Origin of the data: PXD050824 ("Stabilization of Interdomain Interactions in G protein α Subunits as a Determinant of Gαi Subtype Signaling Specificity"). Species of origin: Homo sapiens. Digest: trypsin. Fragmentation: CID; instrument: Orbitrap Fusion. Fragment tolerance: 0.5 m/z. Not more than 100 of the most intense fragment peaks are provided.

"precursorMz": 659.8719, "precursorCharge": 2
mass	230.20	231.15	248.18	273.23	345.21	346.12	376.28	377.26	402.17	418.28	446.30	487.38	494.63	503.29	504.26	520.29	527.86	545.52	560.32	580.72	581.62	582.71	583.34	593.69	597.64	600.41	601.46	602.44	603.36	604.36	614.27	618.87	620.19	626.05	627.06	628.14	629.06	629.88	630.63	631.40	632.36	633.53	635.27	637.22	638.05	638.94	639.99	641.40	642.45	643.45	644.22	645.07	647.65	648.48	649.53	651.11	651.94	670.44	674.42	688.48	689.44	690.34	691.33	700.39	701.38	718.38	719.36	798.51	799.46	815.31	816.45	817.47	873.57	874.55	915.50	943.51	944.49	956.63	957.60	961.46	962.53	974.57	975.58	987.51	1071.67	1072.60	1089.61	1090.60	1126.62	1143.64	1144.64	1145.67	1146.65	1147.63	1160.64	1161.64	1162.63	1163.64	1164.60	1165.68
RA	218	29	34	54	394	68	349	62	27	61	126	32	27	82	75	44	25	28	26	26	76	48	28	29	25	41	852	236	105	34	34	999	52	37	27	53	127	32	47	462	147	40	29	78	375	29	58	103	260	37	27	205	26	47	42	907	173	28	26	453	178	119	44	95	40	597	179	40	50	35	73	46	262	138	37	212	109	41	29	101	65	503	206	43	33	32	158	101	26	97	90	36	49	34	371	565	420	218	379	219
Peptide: [TMT6plex]-DTGQSPQK[TMT6plex]
Assignment confidence: 99%
PTMs: a TMT 6/10/11-plex tag on the N-terminus and a TMT 6/10/11-plex tag on K8 | Explained intensity: 49% | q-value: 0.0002 | Protein: Signal-induced proliferation-associated 1-like protein 3 (SIPA1L3, O60292) | Protein positions: 1530-1537 | Organism: Homo sapiens | Measured neutral mass: 1317.729 Da
Fragment matches: 376.28 (y1); 601.46 (y3); 688.48 (y4); 816.45 (y5); 873.57 (y6); 974.57 (y7); 345.21 (b1); 446.30 (b2); 503.29 (b3); 631.40 (b4); 718.38 (b5); 943.51 (b7); 487.38 (y2-NH3); 670.44 (y4-H2O); 799.46 (y5-NH3); 956.63 (y7-H2O); 614.27 (b4-NH3); 700.39 (b5-H2O); 418.28 (a2); 915.50 (a7); 651.11 (p-H2O++); 377.26 (y1 M+1); 602.44 (y3 M+1); 632.36 (b4 M+1); 689.44 (y4 M+1); 719.36 (b5 M+1); 817.47 (y5 M+1); 874.55 (y6 M+1); 944.49 (b7 M+1); 975.58 (y7 M+1)